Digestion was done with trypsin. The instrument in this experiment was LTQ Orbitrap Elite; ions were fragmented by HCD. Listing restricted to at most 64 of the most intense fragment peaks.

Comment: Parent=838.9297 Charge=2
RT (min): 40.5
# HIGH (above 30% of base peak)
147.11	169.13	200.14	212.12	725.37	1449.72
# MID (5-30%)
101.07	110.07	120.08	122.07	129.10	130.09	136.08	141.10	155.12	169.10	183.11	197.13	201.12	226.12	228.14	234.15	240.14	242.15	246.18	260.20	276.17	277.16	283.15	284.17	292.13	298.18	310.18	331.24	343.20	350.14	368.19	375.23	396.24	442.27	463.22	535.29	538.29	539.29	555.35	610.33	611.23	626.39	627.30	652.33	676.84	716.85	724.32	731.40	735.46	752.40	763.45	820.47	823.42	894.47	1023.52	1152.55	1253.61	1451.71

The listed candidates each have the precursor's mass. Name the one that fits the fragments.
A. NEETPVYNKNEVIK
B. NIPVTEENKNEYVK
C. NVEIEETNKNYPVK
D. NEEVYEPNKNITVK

B, peptide NIPVTEENKNEYVK. Match counts for b and y ions: 2 for A, 13 for B, 2 for C and 2 for D.

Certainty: high
Fragment ions: 147.11: y1+, 246.18: y2+, 538.29: y4+, 652.33: y5+, 894.47: y7+, 1023.52: y8+, 1152.55: y9+, 1253.61: y10+, 627.30: y10++, 676.84: y11++, 1449.72: y12+, 725.37: y12++, 228.14: b2+, 129.10: y1-H2O+, 130.09: y1-NH3+, 716.85: y12-NH3++, 200.14: a2+, 169.13: internal PV-CO, 183.11: internal VT-H2O, 197.13: internal PV, 201.12: internal VT, 298.18: internal PVT, 136.08: Imm-Y